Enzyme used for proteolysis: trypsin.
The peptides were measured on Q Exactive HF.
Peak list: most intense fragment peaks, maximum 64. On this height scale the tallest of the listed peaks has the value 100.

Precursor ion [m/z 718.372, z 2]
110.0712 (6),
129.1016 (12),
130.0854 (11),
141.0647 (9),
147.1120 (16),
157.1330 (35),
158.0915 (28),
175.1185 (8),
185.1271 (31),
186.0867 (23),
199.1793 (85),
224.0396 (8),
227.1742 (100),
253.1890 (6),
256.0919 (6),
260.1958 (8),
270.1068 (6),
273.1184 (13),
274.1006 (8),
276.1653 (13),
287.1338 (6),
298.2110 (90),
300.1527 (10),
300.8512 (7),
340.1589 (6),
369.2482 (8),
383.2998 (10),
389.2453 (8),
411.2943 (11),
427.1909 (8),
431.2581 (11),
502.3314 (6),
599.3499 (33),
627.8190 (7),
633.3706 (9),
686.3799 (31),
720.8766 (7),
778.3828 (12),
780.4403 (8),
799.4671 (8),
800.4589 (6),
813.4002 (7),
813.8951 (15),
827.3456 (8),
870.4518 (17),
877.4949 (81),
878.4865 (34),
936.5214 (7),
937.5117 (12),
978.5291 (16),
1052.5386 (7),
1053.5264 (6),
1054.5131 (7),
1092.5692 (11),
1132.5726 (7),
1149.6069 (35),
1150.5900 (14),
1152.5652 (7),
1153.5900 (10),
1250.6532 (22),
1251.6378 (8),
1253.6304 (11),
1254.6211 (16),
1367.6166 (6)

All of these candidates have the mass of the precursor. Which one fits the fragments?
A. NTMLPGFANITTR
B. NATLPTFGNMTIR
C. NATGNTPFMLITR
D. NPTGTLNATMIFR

Option C.

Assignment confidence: very high, 99%
Fragment ions:
175.1185: y1
276.1653: y2
389.2453: y3
502.3314: y4
633.3706: y5
780.4403: y6
877.4949: y7
978.5291: y8
1092.5692: y9
1149.6069: y10
1250.6532: y11
186.0867: b2
287.1338: b3
1132.5726: y10-NH3
270.1068: b3-NH3
158.0915: a2
273.1184: internal TGN
Apparently also in the isolation window: ILAILADSVTTDHISPAGNIK, 3+, precursor 717.07. Ions: y1 147.1120, b2 227.1742, y2 260.1958, b3 298.2110, b4 411.2943, y4 431.2581, y6 599.3499, y7 686.3799, y8 799.4671, y9 936.5214